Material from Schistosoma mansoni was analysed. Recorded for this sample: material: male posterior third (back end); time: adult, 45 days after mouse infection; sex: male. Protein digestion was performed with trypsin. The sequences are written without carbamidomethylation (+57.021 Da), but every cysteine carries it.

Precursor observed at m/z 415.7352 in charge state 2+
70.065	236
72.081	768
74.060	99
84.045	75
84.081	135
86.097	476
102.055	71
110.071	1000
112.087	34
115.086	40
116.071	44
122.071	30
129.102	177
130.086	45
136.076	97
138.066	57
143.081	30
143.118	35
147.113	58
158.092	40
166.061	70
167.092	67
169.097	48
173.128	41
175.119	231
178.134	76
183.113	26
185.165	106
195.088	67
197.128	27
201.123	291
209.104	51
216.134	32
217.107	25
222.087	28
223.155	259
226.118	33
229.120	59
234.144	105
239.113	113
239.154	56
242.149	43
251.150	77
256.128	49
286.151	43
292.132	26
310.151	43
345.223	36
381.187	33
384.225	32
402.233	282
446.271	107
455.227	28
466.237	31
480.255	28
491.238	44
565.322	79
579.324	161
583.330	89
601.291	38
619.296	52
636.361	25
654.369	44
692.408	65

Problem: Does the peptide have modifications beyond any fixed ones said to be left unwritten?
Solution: No modification to report.

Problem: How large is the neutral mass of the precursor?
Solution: A neutral mass of 829.456 Da follows from (m/z − 1.00728) × 2.

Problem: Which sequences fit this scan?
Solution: {"VESLPASK": "99%"}

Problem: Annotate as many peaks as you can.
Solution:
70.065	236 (imm P)
72.081	768 (imm V)
74.060	99 (?)
84.045	75 (imm E-H2O)
84.081	135 (imm K-NH3)
86.097	476 (imm L/I)
102.055	71 (imm E)
110.071	1000 (?)
112.087	34 (?)
115.086	40 (?)
116.071	44 (?)
122.071	30 (?)
129.102	177 (y1-H2O)
130.086	45 (y1-NH3)
136.076	97 (?)
138.066	57 (?)
143.081	30 (?)
143.118	35 (?)
147.113	58 (y1)
158.092	40 (?)
166.061	70 (?)
167.092	67 (?)
169.097	48 (?)
173.128	41 (?)
175.119	231 (?)
178.134	76 (?)
183.113	26 (?)
185.165	106 (?)
195.088	67 (?)
197.128	27 (?)
201.123	291 (a2)
209.104	51 (?)
216.134	32 (y2-H2O)
217.107	25 (?)
222.087	28 (?)
223.155	259 (?)
226.118	33 (?)
229.120	59 (b2)
234.144	105 (y2)
239.113	113 (?)
239.154	56 (?)
242.149	43 (?)
251.150	77 (?)
256.128	49 (internal PAS)
286.151	43 (?)
292.132	26 (?)
310.151	43 (?)
345.223	36 (?)
381.187	33 (?)
384.225	32 (y4-H2O)
402.233	282 (y4)
446.271	107 (?)
455.227	28 (?)
466.237	31 (?)
480.255	28 (?)
491.238	44 (?)
565.322	79 (?)
579.324	161 (b6-H2O)
583.330	89 (?)
601.291	38 (?)
619.296	52 (?)
636.361	25 (?)
654.369	44 (?)
692.408	65 (?)

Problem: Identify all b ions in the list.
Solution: b2.

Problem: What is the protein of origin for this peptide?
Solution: 60S ribosomal protein L18a (c7587_g1_i1, A0A146MGA2), residues 129 to 136; it is shared, with other genes numbering 1.

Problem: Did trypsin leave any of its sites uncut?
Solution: There are none.

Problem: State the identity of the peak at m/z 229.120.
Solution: Ion: b2. m/z: 229.120. Corresponds to the first 2 residues (VE), charge 1+.